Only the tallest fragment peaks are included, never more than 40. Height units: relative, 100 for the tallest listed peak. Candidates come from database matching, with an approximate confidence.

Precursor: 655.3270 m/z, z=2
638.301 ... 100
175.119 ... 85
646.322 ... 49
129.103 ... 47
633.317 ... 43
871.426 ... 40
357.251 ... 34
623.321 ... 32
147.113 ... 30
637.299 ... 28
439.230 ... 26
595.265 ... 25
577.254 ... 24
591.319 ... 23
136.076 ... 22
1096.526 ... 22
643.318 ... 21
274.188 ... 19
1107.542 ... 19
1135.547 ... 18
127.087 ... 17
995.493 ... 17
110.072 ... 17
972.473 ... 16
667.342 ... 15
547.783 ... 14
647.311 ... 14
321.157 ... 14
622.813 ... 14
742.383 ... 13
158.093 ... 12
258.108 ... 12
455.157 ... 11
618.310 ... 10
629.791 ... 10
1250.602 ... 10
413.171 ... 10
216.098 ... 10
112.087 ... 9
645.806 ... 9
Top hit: [Carbamidomethyl]-RTAQEVETYR (uncertain, 50%) or RTAQE[Carbamidomethyl]VETYR (outside chance, 25%) or another sequence or form (outside chance, 25%)
The site of the modification is ambiguous.
Fragment ions under the best match: y1 175.119 | y3 439.230 | y5 667.342 | y8 995.493 | y9 1096.526 | b5 643.318 | b6 742.383 | b7 871.426 | b8 972.473 | b9 1135.547 | y1-NH3 158.093 | y2-NH3 321.157 | a9 1107.542 | precursor-H2O++ 646.322 | imm. R-NH3 112.087 | imm. Y 136.076

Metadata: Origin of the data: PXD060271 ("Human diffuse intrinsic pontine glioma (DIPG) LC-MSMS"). Source species: Homo sapiens. Cleaved with trypsin. Instrument: Q Exactive HF; fragmentation: HCD.